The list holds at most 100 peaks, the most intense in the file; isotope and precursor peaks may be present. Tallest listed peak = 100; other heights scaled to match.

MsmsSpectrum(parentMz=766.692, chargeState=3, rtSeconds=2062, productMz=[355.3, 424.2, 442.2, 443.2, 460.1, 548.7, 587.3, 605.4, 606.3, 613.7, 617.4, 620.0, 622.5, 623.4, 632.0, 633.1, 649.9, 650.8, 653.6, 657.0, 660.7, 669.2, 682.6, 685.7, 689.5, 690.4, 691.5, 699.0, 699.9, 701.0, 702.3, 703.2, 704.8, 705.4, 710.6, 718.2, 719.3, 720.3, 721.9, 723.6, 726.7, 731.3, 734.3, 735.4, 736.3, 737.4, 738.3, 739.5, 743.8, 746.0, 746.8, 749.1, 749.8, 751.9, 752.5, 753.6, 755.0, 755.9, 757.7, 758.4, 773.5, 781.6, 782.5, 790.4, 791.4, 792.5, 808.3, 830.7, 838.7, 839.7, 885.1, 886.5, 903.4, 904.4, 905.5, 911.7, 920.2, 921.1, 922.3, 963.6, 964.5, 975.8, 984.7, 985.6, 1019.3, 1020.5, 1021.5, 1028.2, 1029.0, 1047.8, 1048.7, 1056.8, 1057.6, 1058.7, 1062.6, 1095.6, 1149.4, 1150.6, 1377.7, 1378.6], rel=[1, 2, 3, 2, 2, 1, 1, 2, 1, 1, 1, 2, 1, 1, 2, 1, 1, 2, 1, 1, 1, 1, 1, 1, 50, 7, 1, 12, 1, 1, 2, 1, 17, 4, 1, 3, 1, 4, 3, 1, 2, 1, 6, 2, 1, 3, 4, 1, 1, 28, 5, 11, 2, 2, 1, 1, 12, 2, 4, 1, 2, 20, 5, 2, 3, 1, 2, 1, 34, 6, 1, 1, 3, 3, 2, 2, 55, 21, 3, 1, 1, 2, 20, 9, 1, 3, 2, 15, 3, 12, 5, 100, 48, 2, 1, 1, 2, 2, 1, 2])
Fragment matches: y11++ at 689.5 | y12++ at 746.0 | y13++ at 781.6 | y14++ at 838.7 | y15++ at 920.2 | y16++ at 984.7 | y17++ at 1028.2 | y18++ at 1056.8 | y18+++ at 704.8 | b5-H2O at 442.2 | b6-H2O at 605.4 | b7-NH3 at 720.3 | b8-NH3 at 791.4 | b9-H2O at 903.4 | y18-H2O++ or y18-NH3++ at 1047.8 | b8-NH3 isotope at 792.5
Candidate peptides:
1. SVGSEYNALPNAEEKQNYER [99%]
Molecular formula: C97H148N28O37
Theoretical neutral mass: 2297.0560 Da
Explained intensity: 58%
Bonds covered: 8 of 19
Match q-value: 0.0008
Observed mass: 2297.054 Da
Residues whose order the peaks leave open: S1-V2, P10-R20

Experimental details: Sample details: run type: fraction series; organism: Methanosaeta and Candidatus Velamenicoccus archaeovorus (enrichment culture); material: cells; medium: methanogenic medium with limonene as carbon source; extract: 10 000 S pellet (10kS cells); fraction: gel slice 10. enzyme=trypsin. The measurements used LTQ Orbitrap Velos as the mass spectrometer and CID for fragmentation. MS2 resolution: low (0.5 m/z tolerance).